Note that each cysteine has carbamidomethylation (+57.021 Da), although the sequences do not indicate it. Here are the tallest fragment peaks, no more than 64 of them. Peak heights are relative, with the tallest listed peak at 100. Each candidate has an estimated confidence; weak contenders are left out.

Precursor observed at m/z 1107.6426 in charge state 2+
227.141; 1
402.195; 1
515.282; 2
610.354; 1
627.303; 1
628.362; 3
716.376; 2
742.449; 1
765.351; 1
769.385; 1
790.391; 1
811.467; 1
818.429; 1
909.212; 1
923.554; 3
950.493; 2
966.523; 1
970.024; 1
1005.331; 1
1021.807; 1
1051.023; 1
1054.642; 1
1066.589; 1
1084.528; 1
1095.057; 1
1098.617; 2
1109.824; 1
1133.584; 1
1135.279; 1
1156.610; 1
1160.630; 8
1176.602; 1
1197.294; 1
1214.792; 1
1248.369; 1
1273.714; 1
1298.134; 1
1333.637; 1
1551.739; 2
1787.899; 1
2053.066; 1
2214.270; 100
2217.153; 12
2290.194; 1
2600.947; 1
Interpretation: SSINILLSLLPLPHHFGTVR
Assignment confidence: 0.90
Explained intensity: 73%
Protein match: Ral GTPase-activating protein subunit beta (Ralgapb, Q8BQZ4)
Position in protein: 603-622
Protein's organism: Mus musculus
Stretches of unproven order: S1-N4, L7-L9, P11-L12, P13-H14, H15-R20
Matched peaks:
mz,ion
2214.270,p
1160.630,y10
923.554,b9-H2O
628.362,b6
950.493,y8
1098.617,p-H2O 2+
716.376,y6
515.282,b5
402.195,b4
811.467,b8-NH3
610.354,b6-H2O
1273.714,y11
1054.642,b10

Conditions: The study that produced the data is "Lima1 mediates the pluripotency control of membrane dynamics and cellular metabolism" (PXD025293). Species: Mus musculus. Conditions of this sample: treatment: proximity-dependent biotinylation of Lima1 interactors; extract: anti-biotin antibody enrichment of biotinylated peptides. The digesting enzyme was trypsin. These spectra were measured on timsTOF Pro. The peak lists were processed by MaxQuant, which moves fragments of known charge to their 1+ m/z.